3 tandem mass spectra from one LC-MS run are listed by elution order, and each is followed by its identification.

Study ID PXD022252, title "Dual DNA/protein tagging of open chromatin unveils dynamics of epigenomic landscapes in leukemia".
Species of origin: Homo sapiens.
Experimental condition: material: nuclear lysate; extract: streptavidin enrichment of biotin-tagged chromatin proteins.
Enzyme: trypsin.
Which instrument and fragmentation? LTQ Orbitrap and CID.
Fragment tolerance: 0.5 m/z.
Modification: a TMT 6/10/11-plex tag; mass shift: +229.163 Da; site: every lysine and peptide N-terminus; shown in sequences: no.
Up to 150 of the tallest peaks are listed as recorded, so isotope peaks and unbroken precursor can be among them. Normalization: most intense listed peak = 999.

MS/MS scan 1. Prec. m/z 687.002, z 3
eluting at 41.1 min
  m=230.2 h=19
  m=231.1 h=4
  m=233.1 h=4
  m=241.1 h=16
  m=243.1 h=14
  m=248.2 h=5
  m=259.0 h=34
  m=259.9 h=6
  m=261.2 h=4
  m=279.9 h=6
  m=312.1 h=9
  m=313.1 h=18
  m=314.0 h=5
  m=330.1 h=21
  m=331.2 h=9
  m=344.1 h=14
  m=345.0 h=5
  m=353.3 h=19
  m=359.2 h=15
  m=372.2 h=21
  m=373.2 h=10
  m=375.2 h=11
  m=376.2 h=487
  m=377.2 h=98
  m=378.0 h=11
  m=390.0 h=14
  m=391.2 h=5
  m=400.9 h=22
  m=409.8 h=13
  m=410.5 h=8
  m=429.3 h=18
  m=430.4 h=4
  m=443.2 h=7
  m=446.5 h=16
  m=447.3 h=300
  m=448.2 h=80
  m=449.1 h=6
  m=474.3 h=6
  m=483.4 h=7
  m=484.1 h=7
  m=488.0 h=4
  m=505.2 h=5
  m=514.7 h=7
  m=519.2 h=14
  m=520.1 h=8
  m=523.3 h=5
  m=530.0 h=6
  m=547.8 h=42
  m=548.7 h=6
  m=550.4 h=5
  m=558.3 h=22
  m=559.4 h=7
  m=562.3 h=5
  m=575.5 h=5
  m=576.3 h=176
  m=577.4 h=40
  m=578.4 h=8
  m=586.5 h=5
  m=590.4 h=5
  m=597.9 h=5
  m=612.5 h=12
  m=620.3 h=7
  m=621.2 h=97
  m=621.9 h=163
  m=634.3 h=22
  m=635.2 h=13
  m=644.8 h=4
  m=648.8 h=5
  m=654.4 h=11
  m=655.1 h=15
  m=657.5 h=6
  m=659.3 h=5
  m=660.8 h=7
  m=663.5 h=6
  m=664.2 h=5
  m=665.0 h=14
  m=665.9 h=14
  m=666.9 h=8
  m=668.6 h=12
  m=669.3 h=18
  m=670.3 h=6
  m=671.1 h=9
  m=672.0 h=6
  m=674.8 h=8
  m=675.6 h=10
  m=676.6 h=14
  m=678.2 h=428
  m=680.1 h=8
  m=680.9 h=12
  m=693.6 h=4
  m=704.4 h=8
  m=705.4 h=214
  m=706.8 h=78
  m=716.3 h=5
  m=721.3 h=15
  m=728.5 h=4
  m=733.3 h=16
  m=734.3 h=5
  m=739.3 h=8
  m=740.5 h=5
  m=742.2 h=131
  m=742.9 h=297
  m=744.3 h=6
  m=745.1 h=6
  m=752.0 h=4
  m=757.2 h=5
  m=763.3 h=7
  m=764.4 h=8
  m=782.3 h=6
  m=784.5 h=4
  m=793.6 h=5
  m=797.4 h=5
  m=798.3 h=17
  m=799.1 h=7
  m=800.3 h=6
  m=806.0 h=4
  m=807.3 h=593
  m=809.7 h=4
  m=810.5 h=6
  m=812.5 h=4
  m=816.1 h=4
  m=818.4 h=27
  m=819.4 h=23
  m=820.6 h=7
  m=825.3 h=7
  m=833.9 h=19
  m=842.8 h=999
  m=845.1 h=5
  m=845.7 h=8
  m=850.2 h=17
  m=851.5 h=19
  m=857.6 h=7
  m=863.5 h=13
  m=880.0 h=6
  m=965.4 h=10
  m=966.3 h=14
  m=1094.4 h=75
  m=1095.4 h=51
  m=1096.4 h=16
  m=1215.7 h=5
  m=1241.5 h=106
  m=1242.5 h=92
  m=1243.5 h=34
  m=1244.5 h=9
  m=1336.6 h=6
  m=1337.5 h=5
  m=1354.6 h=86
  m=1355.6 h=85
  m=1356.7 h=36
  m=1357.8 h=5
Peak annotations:
376.2: y1 +K
447.3: y2 +A
576.3: y3 +E
705.4: y4 +E
818.4: y5 +I
634.3: b4
1094.4: b8
1241.5: b9 +F
621.2: b9++
1354.6: b10 +I
678.2: b10++
742.2: b11++ +E
807.3: b12++ +E
842.8: b13++ +A
558.3: y3-H2O
377.2: y1 isotope
448.2: y2 isotope
559.4: y3-H2O isotope
577.4: y3 isotope
1095.4: b8 isotope
1242.5: b9 isotope
1355.6: b10 isotope
Peptide candidates:
1. EGSMSEDEFIEEAK, probability 99%
Modifications: only the fixed ones
Monoisotopic mass: 2057.9869 Da
Intensity explained: 70%
Backbone bonds with an ion: 7 of 13
Neutral mass: 2057.984 Da
Residues whose order the peaks leave open: E1-M4, S5-E8

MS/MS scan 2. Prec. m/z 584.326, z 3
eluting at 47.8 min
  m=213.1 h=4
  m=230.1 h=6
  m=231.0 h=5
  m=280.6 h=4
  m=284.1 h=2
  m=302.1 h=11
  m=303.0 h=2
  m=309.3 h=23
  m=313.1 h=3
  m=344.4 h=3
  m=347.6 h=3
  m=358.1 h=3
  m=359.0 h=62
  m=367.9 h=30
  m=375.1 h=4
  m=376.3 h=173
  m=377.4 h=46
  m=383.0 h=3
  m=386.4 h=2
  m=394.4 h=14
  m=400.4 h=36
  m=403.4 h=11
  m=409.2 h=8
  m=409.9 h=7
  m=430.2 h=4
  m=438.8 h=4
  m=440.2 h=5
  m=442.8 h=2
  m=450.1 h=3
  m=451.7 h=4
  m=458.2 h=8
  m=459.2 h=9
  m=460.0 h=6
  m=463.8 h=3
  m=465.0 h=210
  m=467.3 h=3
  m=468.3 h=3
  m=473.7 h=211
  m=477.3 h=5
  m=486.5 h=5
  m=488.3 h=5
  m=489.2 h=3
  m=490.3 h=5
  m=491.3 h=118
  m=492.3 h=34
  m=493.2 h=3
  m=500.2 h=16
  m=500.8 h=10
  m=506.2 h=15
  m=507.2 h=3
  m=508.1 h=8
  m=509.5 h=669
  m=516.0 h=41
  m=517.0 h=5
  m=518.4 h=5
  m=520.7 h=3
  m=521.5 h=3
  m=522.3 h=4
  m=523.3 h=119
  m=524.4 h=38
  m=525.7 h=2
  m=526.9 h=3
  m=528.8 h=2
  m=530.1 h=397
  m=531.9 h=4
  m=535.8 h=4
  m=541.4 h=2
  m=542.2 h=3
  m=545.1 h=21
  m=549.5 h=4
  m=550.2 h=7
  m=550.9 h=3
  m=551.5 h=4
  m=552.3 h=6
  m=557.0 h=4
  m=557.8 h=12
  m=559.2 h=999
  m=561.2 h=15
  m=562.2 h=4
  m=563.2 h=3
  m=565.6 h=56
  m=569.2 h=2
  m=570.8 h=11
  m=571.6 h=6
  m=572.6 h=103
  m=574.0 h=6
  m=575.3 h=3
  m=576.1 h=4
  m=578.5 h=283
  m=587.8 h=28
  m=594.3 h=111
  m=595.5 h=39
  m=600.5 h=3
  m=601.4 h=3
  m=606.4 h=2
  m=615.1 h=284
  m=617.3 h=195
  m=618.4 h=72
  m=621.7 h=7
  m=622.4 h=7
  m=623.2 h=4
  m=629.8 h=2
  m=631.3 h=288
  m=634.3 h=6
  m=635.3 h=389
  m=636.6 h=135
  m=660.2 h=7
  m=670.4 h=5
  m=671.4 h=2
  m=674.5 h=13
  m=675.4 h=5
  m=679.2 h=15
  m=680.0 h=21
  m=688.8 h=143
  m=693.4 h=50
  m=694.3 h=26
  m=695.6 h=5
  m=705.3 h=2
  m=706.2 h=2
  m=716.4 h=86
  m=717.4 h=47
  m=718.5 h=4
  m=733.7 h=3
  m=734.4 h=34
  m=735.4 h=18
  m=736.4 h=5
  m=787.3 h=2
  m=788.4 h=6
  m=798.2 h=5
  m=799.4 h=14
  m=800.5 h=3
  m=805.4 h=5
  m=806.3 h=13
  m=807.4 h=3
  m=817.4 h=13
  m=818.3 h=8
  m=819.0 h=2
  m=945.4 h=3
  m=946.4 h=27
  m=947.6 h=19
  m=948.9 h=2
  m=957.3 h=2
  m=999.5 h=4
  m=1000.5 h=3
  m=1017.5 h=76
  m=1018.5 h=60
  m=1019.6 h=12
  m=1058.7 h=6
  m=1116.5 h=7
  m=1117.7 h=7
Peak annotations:
376.3: y1 +K
491.3: y2 +D
635.3: y4 +GS
734.4: y5 +V
367.9: y5++
716.4: b4
946.4: b6 +TE
473.7: b6++
1017.5: b7 +A
509.5: b7++
559.2: b8++ +V
587.8: b9++ +G
631.3: b10++ +S
617.3: y4-H2O
465.0: b6-H2O++
377.4: y1 isotope
492.3: y2 isotope
618.4: y4-H2O isotope
735.4: y5 isotope
947.6: b6 isotope
Peptide candidates:
1. EFPITEAVGSDK, probability 99%
Modifications: only the fixed ones
Monoisotopic mass: 1749.9555 Da
Intensity explained: 58%
Backbone bonds with an ion: 7 of 11
Neutral mass: 1749.956 Da
Residues whose order the peaks leave open: E1-I4, T5-E6

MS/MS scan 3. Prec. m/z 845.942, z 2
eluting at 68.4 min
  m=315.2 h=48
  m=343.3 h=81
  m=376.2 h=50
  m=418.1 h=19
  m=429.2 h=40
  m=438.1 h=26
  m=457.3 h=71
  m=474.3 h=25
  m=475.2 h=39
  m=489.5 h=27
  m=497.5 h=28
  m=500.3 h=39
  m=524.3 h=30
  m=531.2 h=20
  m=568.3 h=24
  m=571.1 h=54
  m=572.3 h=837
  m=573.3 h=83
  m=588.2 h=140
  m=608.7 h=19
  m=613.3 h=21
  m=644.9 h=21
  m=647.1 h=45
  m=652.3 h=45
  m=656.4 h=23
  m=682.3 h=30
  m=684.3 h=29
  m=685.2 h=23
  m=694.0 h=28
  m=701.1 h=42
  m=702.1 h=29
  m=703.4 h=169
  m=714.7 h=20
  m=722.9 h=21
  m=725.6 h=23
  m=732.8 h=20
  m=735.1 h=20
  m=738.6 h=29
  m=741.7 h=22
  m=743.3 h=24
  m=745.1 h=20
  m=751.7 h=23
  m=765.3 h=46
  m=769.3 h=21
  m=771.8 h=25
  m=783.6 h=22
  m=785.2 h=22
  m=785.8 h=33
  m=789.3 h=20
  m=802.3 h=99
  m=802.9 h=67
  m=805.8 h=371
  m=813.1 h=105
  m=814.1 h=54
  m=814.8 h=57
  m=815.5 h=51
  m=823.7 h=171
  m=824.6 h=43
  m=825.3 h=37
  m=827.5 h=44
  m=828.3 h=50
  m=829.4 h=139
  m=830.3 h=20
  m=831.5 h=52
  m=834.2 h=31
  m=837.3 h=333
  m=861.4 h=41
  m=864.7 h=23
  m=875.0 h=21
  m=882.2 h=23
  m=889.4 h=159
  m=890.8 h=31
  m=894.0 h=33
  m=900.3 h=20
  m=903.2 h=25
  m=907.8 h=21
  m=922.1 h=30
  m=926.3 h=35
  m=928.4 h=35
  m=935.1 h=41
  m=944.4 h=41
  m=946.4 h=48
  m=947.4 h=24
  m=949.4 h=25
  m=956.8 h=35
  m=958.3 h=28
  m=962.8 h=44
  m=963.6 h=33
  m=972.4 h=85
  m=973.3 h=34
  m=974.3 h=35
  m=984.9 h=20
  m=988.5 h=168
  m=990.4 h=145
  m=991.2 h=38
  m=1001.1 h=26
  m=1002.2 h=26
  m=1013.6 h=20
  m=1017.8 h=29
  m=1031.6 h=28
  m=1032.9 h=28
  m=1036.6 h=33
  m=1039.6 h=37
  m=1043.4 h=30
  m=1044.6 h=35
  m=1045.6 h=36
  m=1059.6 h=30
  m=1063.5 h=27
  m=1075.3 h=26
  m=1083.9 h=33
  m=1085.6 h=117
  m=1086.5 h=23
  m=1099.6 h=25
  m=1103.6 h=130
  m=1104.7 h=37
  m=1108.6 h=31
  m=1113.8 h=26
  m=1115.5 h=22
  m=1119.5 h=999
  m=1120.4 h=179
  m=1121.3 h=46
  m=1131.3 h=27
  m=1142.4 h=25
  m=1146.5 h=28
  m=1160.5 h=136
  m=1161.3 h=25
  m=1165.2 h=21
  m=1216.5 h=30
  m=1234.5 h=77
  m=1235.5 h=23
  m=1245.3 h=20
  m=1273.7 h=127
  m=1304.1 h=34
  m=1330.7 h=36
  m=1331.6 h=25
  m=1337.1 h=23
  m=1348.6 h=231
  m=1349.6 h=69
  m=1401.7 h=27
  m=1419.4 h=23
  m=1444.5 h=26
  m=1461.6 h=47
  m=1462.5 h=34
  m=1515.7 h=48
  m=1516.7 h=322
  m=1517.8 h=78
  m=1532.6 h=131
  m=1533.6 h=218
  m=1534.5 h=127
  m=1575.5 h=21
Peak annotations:
531.2: y4
588.2: y5 +G
802.3: y7 +TI
988.5: y8 +W
1119.5: y9 +M
1234.5: y10 +D
1348.6: y11 +N
343.3: b1 +L
457.3: b2 +N
572.3: b3 +D
703.4: b4 +M
889.4: b5 +W
990.4: b6 +T
1103.6: b7 +I
1160.5: b8 +G
1273.7: b9 +L
1401.7: b10 +Q
1516.7: b11 +D
684.3: y6-NH3
1216.5: y10-H2O
972.4: b6-H2O
1085.6: b7-H2O
315.2: a1
429.2: a2
861.4: a5
837.3: p-H2O++
573.3: b3 isotope
973.3: b6-H2O isotope
991.2: b6 isotope
1104.7: b7 isotope
1120.4: y9 isotope
1161.3: b8 isotope
1235.5: y10 isotope
1349.6: y11 isotope
1517.8: b11 isotope
Peptide candidates:
1. LNDMWTIGLQDR, probability 99%
Modifications: only the fixed ones
Monoisotopic mass: 1689.8711 Da
Intensity explained: 53%
Backbone bonds with an ion: 11 of 11
Neutral mass: 1689.869 Da
Residues whose order the peaks leave open: none